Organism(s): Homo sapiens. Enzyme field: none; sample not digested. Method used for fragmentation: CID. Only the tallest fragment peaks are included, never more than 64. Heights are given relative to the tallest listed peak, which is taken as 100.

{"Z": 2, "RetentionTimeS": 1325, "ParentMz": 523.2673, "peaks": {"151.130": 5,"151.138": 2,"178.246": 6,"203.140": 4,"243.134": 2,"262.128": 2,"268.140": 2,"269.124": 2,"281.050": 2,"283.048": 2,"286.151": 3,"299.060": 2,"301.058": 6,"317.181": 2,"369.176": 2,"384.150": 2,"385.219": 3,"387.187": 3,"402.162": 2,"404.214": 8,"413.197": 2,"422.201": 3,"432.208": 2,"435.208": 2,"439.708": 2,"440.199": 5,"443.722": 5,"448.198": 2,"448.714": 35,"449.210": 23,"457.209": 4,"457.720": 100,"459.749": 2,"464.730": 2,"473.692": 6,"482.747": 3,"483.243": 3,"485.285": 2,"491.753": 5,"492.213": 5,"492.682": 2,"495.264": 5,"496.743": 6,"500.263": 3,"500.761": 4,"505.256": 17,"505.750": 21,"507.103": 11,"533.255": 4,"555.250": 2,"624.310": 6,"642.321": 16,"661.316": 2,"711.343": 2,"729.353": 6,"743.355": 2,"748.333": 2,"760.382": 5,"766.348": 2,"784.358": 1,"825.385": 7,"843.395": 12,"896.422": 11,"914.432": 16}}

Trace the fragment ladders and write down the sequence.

Precursor (2+) at m/z 523.2673: neutral mass 1044.520 Da.

Reading the y ions from the C-terminus, with water plus a proton (19.018) as the start:
y2 203.140: +184.122 = possibly A + L/I
y3 317.181: +114.041 = N
y4 404.214: +87.033 = S
y5 533.255: +129.041 = E
y6 661.316: +128.061 = Q
y7 760.382: +99.066 = V
Going from the last y ion to the whole peptide (MH+): 285.15 = possibly E + R, or V + W

From a start of one proton (1.007), the b ions read from the N-terminal end:
b2 286.151: +285.144 = possibly E + R, or V + W
b3 385.219: +99.068 = V
b5 642.321: +257.102 = possibly A + W, or E + Q
b6 729.353: +87.032 = S
b7 843.395: +114.042 = N
b8 914.432: +71.037 = A
Last b -> MH+ - H2O (whole peptide): 113.08 = L/I

Together the steps give {285.144}VQESNAL, with each open stretch written as its mass. L is written for L/I.

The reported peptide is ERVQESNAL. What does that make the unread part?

The gap of 285.144 is ER, calculated 285.144.
Total: 1044.520 Da calculated, 1044.520 Da from the precursor.

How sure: 99%
Peaks accounted for: 457.720 (b(8)++), 448.714 (b(8)-H2O++), 449.210 (b(8)-NH3++), 914.432 (b(8)), 642.321 (b(5)), 843.395 (b(7)), 896.422 (b(8)-H2O), 404.214 (y(4)), 825.385 (b(7)-H2O), 624.310 (b(5)-H2O), 729.353 (b(6)), 760.382 (y(7)), 495.264 (b(4)-H2O), 203.140 (y(2)), 533.255 (y(5)), 387.187 (y(4)-NH3), 286.151 (b(2)), 385.219 (b(3)), 422.201 (b(7)++), 413.197 (b(7)-H2O++), 269.124 (b(2)-NH3), 317.181 (y(3)), 661.316 (y(6)), 711.343 (b(6)-H2O), 402.162 (int. ESNA), 743.355 (y(7)-NH3), 268.140 (b(2)-H2O)